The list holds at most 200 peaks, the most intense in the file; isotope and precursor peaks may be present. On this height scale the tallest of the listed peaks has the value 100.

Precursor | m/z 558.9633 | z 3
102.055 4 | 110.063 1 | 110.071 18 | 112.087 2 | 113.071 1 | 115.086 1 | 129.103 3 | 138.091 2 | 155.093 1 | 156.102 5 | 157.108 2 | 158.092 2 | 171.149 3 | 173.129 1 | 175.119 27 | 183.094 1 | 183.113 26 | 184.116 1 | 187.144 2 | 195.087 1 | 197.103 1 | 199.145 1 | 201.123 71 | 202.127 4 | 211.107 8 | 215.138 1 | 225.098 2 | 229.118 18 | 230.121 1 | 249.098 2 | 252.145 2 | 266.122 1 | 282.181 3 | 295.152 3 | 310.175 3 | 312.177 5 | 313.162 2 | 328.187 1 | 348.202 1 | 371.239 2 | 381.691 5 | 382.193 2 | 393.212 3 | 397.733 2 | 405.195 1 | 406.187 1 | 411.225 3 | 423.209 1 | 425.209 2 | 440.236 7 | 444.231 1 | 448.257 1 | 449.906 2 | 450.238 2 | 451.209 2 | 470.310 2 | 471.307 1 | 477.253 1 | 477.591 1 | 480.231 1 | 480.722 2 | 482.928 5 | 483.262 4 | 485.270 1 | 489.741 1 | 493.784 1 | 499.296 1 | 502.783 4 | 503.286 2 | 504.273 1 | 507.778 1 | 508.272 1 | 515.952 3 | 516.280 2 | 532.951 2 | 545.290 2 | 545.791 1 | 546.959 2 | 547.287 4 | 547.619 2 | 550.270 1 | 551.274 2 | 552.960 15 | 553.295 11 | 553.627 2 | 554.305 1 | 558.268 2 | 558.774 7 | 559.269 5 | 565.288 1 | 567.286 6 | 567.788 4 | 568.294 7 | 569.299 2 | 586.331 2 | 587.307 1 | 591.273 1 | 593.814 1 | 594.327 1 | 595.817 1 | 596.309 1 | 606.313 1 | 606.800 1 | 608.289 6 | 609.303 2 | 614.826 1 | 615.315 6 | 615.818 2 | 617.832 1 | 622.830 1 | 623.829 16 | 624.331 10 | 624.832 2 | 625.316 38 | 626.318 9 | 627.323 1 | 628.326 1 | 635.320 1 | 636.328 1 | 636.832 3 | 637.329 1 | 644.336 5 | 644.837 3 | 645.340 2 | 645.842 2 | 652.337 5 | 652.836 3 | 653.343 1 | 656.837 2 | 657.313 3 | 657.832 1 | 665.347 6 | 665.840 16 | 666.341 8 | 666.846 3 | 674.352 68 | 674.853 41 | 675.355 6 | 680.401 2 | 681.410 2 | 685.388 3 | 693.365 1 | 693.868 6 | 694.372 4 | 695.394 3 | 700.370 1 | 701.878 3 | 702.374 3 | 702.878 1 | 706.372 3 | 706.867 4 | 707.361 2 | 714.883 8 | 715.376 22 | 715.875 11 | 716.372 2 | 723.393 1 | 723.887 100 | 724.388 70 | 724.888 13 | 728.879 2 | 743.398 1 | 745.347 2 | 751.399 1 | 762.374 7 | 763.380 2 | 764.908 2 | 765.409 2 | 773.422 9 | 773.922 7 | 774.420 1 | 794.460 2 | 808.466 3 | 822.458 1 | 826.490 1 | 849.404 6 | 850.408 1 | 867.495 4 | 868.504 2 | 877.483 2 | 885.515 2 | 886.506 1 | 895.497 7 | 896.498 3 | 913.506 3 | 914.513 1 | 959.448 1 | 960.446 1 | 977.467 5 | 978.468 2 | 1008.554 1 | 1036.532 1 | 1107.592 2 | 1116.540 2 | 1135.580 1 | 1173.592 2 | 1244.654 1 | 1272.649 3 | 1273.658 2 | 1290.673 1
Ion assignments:
175.119: y1
312.177: y2
440.236: y3
568.294: y4
625.316: y5
313.162: y5++
762.374: y6
381.691: y6++
849.404: y7
425.209: y7++
977.467: y8
567.286: y9++
623.829: y10++
674.352: y11++
449.906: y11+++
723.887: y12++
482.928: y12+++
773.422: y13++
515.952: y13+++
229.118: b2
328.187: b3
913.506: b8
1107.592: b10
157.108: y1-H2O
158.092: y1-NH3
295.152: y2-NH3
423.209: y3-NH3
551.274: y4-NH3
608.289: y5-NH3
745.347: y6-NH3
959.448: y8-H2O
480.231: y8-H2O++
480.722: y8-NH3++
1116.540: y9-NH3
614.826: y10-H2O++
615.315: y10-NH3++
665.347: y11-H2O++
665.840: y11-NH3++
714.883: y12-H2O++
715.376: y12-NH3++
764.908: y13-NH3++
211.107: b2-H2O
310.175: b3-H2O
411.225: b4-H2O
808.466: b7-H2O
895.497: b8-H2O
448.257: b8-H2O++
545.290: b10-H2O++
102.055: a1
201.123: a2
885.515: a8
552.960: parent-H2O+++
171.149: int VV-CO
187.144: int TL-CO
195.087: int HG
197.103: int SH-CO
199.145: int VV
215.138: int TL
225.098: int SH
266.122: int QH
371.239: int TLR
470.310: int VTLR
499.296: int TLRQ
110.071: imm(H)
112.087: imm(R-NH3)
202.127: a2 isotope
230.121: b2 isotope
382.193: y6++ isotope
450.238: y11+++ isotope
483.262: y12+++ isotope
545.791: b10-H2O++ isotope
553.295: parent-H2O+++ isotope
553.627: parent-H2O+++ 2nd isotope
567.788: y9++ isotope
569.299: y4 isotope
615.818: y10-NH3++ isotope
624.331: y10++ isotope
624.832: y10++ 2nd isotope
626.318: y5 isotope
627.323: y5 2nd isotope
666.341: y11-NH3++ isotope
666.846: y11-NH3++ 2nd isotope
674.853: y11++ isotope
675.355: y11++ 2nd isotope
715.875: y12-NH3++ isotope
716.372: y12-NH3++ 2nd isotope
724.388: y12++ isotope
724.888: y12++ 2nd isotope
763.380: y6 isotope
765.409: y13-NH3++ isotope
773.922: y13++ isotope
774.420: y13++ 2nd isotope
850.408: y7 isotope
896.498: b8-H2O isotope
914.513: b8 isotope
960.446: y8-H2O isotope
978.468: y8 isotope
Suggested sequence: EVVTLRQSHGQQHR
How sure: 0.99
Molecular formula: C69H115N27O22
Theoretical neutral mass: 1673.8710 Da
Error: -1.7 ppm
Intensity explained: 78%
Backbone bonds with an ion: 13 of 13
Observed mass: 1673.868 Da
Order taken from the database: none

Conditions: The sample: run type: standard. The technique used to fragment the peptides was HCD. Origin: chemical peptide synthesis.